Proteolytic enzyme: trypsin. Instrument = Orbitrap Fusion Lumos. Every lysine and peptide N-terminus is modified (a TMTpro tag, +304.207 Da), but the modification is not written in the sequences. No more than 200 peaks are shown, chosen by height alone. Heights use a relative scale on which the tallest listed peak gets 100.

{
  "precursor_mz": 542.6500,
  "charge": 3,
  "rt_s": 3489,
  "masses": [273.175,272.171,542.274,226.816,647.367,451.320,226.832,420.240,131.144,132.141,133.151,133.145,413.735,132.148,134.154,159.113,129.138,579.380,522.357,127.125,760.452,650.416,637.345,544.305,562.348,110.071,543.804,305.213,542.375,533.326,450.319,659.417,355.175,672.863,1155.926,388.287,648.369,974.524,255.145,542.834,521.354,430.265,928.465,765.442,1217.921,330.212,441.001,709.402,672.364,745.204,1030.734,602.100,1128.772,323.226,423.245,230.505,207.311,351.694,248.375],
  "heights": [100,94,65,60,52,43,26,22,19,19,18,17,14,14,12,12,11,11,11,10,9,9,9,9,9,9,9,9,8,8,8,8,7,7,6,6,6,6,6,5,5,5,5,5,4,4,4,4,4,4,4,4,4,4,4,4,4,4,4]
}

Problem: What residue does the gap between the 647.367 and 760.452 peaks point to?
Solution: Observed 113.085, residue mass 113.084, matched to leucine or isoleucine (L/I).

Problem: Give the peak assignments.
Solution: 647.367 b3; 451.320 y1; 420.240 b1; 131.144 reporter ion; 132.141 reporter ion; 133.151 reporter ion; 133.145 reporter ion; 132.148 reporter ion; 134.154 reporter ion; 129.138 reporter ion; 579.380 y2; 127.125 reporter ion; 760.452 b4; 650.416 y3; 562.348 y2-17; 305.213 intact tag; 533.326 b2; 648.369 b3 isotope; 765.442 y4

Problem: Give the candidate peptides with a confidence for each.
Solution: DLNLTDAQK [secure, 99%]

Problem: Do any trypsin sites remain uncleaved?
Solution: None were missed.

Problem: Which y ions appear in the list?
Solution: y1, y2, y3 and y4.

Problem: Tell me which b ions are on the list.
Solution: b1, b2, b3 and b4.

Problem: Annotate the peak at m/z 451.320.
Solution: m/z 451.320 is identified as y1, representing the last residue (K), charge 1+.